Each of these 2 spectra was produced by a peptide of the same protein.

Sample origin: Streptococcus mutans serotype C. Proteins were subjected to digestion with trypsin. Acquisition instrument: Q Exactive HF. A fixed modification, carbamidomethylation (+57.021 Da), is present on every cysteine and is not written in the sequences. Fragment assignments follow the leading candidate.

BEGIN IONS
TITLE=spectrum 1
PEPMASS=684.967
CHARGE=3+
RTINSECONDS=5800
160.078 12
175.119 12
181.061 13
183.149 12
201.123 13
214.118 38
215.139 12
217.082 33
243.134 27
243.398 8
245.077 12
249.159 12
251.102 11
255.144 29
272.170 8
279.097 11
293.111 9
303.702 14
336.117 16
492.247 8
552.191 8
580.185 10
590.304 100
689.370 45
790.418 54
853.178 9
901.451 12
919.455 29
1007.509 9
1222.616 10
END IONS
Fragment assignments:
ion	m/z
y_1	175.119
y_2	272.170
y_5	590.304
y_6	689.370
y_7	790.418
y_8	919.455
b_2	245.077
b_5	580.185
y_2-NH3	255.144
y_8-H2O	901.451
a_2	217.082
a_5	552.191
int TV	201.123
int YD-CO	251.102
int YD	279.097
int YE	293.111
int DGY	336.117
ID: DEDGYIYDYETVGNFPR (secure, 99%)

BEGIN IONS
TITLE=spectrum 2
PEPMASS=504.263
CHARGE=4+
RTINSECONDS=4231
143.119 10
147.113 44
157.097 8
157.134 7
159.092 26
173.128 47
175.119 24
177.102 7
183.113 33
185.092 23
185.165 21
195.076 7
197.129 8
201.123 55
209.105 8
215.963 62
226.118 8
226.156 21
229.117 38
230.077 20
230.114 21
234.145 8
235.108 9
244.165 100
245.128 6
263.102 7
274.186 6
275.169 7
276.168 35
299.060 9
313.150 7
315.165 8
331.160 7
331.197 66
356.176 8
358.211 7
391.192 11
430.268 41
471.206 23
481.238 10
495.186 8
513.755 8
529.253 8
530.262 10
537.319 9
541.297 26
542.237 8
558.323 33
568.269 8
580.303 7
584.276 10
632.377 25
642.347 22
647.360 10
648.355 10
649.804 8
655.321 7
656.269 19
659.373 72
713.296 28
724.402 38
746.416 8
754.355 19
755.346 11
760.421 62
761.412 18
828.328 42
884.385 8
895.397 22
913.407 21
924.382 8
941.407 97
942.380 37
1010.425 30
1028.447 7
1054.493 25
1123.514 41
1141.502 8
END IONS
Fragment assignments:
ion	m/z
y_1	147.113
y_2	244.165
y_3	331.197
y_4	430.268
y_5	558.323
y_6	659.373
y_7	760.421
y_10++	537.319
b_2	229.117
b_5	584.276
b_6	655.321
b_8	884.385
b_9	941.407
b_9++	471.206
b_10	1054.493
y_2-H2O	226.156
y_3-H2O++	157.097
y_5-NH3	541.297
y_6-NH3	642.347
b_9-NH3	924.382
b_11-H2O	1123.514
a_2	201.123
int SP	185.092
int AH	209.105
int ND	230.077
int TQ	230.114
int DF-CO	235.108
int DF	263.102
int TTQ-H2O	313.150
int QVS	315.165
int TTQ	331.160
ID: LDFAHANDGISLTTQVSPK (secure, 99%)

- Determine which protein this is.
  Formate acetyltransferase (pfl, Q59934).

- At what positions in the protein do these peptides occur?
  DEDGYIYDYETVGNFPR (549-565), LDFAHANDGISLTTQVSPK (665-683).

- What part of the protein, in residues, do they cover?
  The peptides cover 36 of the 775 residues, i.e. 5%.